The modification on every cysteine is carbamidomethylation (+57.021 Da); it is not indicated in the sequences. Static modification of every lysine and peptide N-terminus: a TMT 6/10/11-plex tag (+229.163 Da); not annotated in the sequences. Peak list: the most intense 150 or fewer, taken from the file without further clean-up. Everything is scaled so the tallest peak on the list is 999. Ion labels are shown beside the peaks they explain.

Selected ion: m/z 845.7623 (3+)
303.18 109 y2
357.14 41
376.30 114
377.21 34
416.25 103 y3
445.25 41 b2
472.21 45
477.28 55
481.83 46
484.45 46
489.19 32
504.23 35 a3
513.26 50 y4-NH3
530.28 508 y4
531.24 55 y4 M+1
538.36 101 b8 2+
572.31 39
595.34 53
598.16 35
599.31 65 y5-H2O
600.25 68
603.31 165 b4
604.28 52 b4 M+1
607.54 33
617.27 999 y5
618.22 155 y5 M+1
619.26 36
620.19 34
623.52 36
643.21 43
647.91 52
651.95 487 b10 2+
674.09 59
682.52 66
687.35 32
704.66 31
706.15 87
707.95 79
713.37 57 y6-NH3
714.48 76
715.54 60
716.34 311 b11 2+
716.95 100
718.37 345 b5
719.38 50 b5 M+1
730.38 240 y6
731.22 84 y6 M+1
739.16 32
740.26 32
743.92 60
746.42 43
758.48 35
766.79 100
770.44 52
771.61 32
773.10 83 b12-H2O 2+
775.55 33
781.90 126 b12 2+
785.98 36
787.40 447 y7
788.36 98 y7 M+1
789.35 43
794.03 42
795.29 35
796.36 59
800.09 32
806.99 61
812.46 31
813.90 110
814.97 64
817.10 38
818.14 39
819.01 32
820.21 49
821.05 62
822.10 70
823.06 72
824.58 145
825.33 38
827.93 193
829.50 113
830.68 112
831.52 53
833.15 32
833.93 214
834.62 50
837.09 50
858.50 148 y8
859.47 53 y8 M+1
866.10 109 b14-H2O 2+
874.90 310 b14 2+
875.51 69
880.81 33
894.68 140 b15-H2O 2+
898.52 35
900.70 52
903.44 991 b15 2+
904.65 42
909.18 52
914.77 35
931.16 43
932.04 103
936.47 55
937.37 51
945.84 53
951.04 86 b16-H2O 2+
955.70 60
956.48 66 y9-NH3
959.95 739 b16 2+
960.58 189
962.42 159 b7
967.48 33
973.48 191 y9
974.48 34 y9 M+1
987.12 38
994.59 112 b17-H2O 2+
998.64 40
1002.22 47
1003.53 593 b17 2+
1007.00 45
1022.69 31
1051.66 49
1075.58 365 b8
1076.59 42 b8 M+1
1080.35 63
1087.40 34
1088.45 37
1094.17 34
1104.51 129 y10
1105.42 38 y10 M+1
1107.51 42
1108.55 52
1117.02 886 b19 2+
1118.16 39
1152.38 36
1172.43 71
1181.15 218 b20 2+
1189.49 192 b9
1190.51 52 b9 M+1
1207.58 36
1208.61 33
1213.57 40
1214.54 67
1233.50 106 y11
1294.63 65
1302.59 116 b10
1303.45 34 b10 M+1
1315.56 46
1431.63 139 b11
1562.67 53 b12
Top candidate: SQSADPFLNLEMDAGISNIQR [99%]
Modifications: only the fixed ones; Theoretical neutral mass: 2534.2638 Da; Explained intensity: 66%; Cleavages seen: 17 of 20; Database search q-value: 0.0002; From protein: Guanine nucleotide exchange factor subunit RIC1 (RIC1, Q4ADV7); Residues: 1149-1169; Organism: Homo sapiens; Stretches of unproven order: S1-Q2, S3-A4, P6-F7

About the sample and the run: Taxon: Homo sapiens. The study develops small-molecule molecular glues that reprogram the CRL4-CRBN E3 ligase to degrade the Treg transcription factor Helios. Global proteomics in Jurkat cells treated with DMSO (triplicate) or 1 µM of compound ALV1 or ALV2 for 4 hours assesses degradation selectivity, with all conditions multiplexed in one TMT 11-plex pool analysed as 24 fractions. Conditions of this sample: run type: fraction series; strain: Jurkat; material: cells; health: T-cell acute lymphoblastic leukemia cell line; time: 4 hours; tmt channels: vehicle (DMSO) x3, ALV1 1 µM, ALV2 1 µM; fraction: 4. Enzyme used for proteolysis: trypsin. Fragmentation: CID; instrument: Orbitrap Fusion Lumos. Fragments were measured at unit resolution, so match them within 0.5 m/z.